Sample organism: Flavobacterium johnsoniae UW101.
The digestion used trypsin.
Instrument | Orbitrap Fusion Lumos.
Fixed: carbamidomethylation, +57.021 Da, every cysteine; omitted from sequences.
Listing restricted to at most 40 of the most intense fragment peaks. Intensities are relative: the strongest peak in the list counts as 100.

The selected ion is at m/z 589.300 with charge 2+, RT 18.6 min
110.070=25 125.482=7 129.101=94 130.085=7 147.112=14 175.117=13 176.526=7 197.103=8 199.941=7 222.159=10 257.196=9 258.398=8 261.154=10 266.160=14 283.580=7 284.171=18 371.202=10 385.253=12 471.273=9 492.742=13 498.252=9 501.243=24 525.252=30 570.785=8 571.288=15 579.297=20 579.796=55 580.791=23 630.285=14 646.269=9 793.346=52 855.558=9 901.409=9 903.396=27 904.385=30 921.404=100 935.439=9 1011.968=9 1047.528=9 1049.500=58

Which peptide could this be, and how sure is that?
KKQYEYYR
Est. probability: 0.99

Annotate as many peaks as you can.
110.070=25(?) 125.482=7(?) 129.101=94(?) 130.085=7(?) 147.112=14(?) 175.117=13(y1) 176.526=7(?) 197.103=8(?) 199.941=7(?) 222.159=10(?) 257.196=9(b2) 258.398=8(?) 261.154=10(?) 266.160=14(?) 283.580=7(?) 284.171=18(?) 371.202=10(?) 385.253=12(b3) 471.273=9(?) 492.742=13(?) 498.252=9(?) 501.243=24(y3) 525.252=30(y7 2+) 570.785=8(?) 571.288=15(?) 579.297=20(?) 579.796=55(?) 580.791=23(p-NH3 2+) 630.285=14(y4) 646.269=9(?) 793.346=52(y5) 855.558=9(?) 901.409=9(?) 903.396=27(y6-H2O) 904.385=30(y6-NH3) 921.404=100(y6) 935.439=9(?) 1011.968=9(?) 1047.528=9(?) 1049.500=58(y7)

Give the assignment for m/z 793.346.
At m/z 793.346: y5, corresponding to the last 5 residues (YEYYR), charge 1+.

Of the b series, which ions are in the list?
b2 and b3.